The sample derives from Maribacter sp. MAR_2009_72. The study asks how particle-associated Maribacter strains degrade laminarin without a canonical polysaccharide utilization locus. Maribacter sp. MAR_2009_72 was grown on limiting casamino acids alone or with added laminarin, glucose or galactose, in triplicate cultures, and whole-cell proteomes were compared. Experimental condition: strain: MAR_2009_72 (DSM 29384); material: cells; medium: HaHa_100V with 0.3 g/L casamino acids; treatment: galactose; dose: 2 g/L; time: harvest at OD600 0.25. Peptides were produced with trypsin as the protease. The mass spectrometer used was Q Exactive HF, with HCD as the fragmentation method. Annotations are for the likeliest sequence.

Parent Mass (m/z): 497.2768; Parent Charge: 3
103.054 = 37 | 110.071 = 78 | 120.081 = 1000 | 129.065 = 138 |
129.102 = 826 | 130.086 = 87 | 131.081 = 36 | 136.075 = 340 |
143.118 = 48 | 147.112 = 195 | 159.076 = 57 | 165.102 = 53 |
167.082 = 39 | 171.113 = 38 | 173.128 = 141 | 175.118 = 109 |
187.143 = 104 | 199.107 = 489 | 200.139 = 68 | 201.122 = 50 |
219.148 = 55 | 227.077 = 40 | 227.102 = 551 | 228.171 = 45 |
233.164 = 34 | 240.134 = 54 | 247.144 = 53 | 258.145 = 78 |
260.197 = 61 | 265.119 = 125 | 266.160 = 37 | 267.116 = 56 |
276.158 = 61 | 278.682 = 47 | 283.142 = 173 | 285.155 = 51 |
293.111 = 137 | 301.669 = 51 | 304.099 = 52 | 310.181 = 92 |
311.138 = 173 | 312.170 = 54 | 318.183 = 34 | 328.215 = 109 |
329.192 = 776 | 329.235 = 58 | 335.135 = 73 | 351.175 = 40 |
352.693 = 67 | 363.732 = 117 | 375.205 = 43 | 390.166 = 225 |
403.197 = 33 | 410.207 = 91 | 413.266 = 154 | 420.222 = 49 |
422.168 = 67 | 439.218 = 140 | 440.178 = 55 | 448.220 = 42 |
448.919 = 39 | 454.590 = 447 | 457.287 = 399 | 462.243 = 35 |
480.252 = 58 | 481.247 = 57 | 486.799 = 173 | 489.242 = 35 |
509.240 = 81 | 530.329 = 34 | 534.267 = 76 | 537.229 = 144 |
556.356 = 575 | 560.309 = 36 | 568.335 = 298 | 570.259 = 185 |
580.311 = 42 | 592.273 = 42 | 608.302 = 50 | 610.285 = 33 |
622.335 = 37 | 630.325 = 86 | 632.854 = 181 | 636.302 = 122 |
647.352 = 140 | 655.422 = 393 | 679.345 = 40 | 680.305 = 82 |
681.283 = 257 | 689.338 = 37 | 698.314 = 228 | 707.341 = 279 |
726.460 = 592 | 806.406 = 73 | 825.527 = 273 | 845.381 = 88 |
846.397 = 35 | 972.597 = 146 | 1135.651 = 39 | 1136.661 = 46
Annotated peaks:
175.118: y1
329.192: y3
165.102: y3++
457.287: y4
556.356: y5
278.682: y5++
655.422: y6
328.215: y6++
726.460: y7
363.732: y7++
825.527: y8
413.266: y8++
972.597: y9
486.799: y9++
1135.651: y10
568.335: y10++
632.854: y11++
454.590: y12+++
129.065: b2
143.118: internal VA-CO
171.113: internal VA
199.107: internal PE-CO
219.148: internal FV-CO
227.102: internal PE
228.171: internal VK
247.144: internal FV
265.119: internal EY-CO
283.142: internal YF-CO
293.111: internal EY
311.138: internal YF
390.166: internal PEY
410.207: internal YFV
422.168: internal EYF-H2O
440.178: internal EYF
481.247: internal YFVA
537.229: internal PEYF
636.302: internal PEYFV
707.341: internal PEYFVA
120.081: immonium F
136.075: immonium Y
1136.661: y10 isotope
Best match: GAPEYFVAVVKPGR (confidence 99%)
Theoretical neutral mass: 1488.8089 Da | Precursor error: -0.2 ppm | Share of listed intensity explained: 66% | Backbone bonds with an ion: 11 of 13
Probably mixed in: AKYGNLFQMYEK (3+), giving y1 147.112, b2 200.139, b4 420.222, y3 439.218, b5 534.267, y4 570.259, b6 647.352, y5 698.314, y6 845.381